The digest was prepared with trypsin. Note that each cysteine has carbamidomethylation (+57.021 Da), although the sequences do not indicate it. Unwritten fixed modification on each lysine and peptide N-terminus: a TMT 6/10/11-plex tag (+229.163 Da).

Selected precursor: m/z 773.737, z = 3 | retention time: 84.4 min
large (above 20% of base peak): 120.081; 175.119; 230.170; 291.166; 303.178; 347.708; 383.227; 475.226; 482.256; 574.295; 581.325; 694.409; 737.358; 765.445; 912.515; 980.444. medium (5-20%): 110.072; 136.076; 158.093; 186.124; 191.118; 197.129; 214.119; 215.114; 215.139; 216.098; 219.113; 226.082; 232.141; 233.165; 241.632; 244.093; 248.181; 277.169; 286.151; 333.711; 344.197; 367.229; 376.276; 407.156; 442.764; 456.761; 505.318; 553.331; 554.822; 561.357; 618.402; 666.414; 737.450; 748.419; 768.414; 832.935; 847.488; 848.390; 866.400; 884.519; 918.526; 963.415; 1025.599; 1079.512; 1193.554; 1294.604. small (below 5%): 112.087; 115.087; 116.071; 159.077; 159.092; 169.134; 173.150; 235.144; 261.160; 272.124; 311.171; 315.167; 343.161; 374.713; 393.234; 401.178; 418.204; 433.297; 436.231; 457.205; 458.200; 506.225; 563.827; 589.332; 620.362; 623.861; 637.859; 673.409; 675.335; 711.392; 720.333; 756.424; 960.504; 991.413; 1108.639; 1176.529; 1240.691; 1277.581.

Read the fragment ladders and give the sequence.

The precursor, m/z 773.737 with charge state 3+, has neutral mass 2318.189 Da.

y ions in order from the C-terminus, measured from water plus a proton (19.018):
y1 175.119: +156.101 = R
y2 232.141: +57.022 = G
y3 303.178: +71.037 = A
y4 418.204: +115.026 = D
y5 475.226: +57.022 = G
y6 574.295: +99.069 = V
y7 737.358: +163.063 = Y
y8 866.400: +129.042 = E
y9 980.444: +114.044 = N
y10 1079.512: +99.068 = V
y11 1193.554: +114.042 = N
y12 1294.604: +101.050 = T
Whole peptide (MH+) minus the last y ion: 1024.59 = a gap of unknown composition

The b series is read from the N-terminus and starts from a proton (1.007):
b1 367.229: +366.222 = H with the terminal +229.16
b2 482.256: +115.027 = D
b3 581.325: +99.069 = V
b4 694.409: +113.084 = L/I
b5 765.445: +71.036 = A
b6 912.515: +147.070 = F
b7 1025.599: +113.084 = L/I
b9 1240.691: +215.092 = possibly N + T, or Q + S (order not shown)

The peptide assignment is HDVIAFLTNVNEYVGDAGR, for which the calculated mass is 2318.186 Da. The masses do not tell L from I, so that choice is not read from the ladders.

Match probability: 99%
Assignments:
110.072  Imm-H
112.087  Imm-R-NH3
120.081  Imm-F
136.076  Imm-Y
158.093  y1-NH3
175.119  y1
186.124  internal NV-CO
191.118  internal AF-CO
197.129  internal LT-H2O
214.119  internal NV
215.114  y2-NH3
215.139  internal LT
216.098  internal TN
219.113  internal AF
226.082  internal NE-H2O
230.170  cleaved tag
232.141  y2
233.165  internal FL-CO
241.632  b2++
244.093  internal NE
261.160  internal FL
272.124  internal VGD
286.151  y3-NH3
291.166  b3++
303.178  y3
315.167  internal TNV
343.161  internal VNE
347.708  b4++
367.229  b1
383.227  b5++
401.178  y4-NH3
407.156  internal NEY
418.204  y4
456.761  b6++
457.205  internal NVNE
458.200  y5-NH3
475.226  y5
482.256  b2
506.225  internal VNEY
553.331  a3
554.822  b8-H2O++
563.827  b8++
574.295  y6
581.325  b3
666.414  a4
694.409  b4
720.333  y7-NH3
737.358  y7
737.450  a5
765.445  b5
848.390  y8-H2O
866.400  y8
884.519  a6
912.515  b6
963.415  y9-NH3
980.444  y9
1025.599  b7
1079.512  y10
1108.639  b8-H2O
1176.529  y11-NH3
1193.554  y11
1240.691  b9
1277.581  y12-NH3
1294.604  y12